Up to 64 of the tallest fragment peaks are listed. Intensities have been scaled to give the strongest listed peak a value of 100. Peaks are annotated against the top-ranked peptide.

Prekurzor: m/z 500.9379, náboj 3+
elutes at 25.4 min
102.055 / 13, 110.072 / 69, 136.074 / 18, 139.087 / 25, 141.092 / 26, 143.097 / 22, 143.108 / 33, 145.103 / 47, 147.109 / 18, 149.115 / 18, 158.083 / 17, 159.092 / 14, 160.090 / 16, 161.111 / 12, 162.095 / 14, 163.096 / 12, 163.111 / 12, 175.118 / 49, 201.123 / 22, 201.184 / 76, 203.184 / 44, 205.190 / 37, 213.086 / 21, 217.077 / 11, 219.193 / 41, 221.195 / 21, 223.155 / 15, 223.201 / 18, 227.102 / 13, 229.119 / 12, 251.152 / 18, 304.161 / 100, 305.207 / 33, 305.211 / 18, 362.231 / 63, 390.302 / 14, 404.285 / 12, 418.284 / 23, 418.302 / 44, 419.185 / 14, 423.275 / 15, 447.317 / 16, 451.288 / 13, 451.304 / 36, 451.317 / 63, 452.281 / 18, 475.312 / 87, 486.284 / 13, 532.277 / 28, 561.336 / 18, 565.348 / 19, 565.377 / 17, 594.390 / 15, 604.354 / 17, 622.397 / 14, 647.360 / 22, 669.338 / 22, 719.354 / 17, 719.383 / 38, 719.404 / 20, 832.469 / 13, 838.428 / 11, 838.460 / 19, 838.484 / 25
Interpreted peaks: 175.12 = y1 +R, 304.16 = y2 +E, 419.19 = y3 +D, 532.28 = y4 +L, 669.34 = y5 +H, 362.23 = b1 +[iTRAQ8plex]-G, 475.31 = b2 +L, 604.35 = b3 +E, 719.38 = b4 +D, 832.47 = b5 +L, 447.32 = a2, 102.06 = imm. E, 110.07 = imm. H, 305.21 = tag ion
Interpretation: [iTRAQ8plex]-GLEDLHLDER (almost certain)
Molecular formula: C57[13C]7H105N18[15N]O22 | Calculated mass: 1499.7887 Da | Intensity explained: 32% | Cleavages seen: 9 of 9 | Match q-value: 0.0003 | Protein: non-specific serine/threonine protein kinase (SMG1, A0ABI7XBH7) | Position in protein: 2185-2194 | Observed mass: 1499.792 Da

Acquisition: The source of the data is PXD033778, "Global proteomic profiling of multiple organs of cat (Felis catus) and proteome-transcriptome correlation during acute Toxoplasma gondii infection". The material is from Felis catus. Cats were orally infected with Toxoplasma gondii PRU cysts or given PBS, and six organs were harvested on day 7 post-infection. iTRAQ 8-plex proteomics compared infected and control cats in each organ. Conditions of this sample: time: 7 days post-infection. Peptides were produced with trypsin as the protease. The data come from TripleTOF 5600.